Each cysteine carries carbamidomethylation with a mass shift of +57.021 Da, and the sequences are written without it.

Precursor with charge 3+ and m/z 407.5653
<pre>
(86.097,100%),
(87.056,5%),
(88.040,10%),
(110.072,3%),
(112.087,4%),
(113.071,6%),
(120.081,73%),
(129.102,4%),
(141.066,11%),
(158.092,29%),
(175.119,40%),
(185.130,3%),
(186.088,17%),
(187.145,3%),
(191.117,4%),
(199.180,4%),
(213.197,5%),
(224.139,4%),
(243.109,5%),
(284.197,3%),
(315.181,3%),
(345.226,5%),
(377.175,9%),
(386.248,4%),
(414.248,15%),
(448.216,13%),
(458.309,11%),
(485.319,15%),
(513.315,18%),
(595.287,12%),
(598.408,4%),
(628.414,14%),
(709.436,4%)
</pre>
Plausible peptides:
1. RSAVVIFASDR [fairly confident, 90%]
PTMs: none | Elemental formula: C53H89N17O16 | Error: +5.5 ppm | Matched intensity: 74% | Cleavages seen: 7 of 10 | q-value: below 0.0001 | Stretches of unproven order: R1-A3, S9-D10
Assignments: 86.097 -> imm(L/I), 120.081 -> imm(F), 175.119 -> y1, 158.092 -> b3 2+, 513.315 -> b5, 414.248 -> b4, 485.319 -> a5, 448.216 -> y4, 595.287 -> y5, 88.040 -> imm(D), 377.175 -> y3, 112.087 -> imm(R-NH3), 315.181 -> b3

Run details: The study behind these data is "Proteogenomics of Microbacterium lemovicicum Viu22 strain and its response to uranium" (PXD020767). The sample was obtained from Microbacterium sp. LEw-1055. Conditions of this sample: strain: Viu22. The enzyme used for digestion was trypsin. What were the spectra measured on? Q Exactive HF.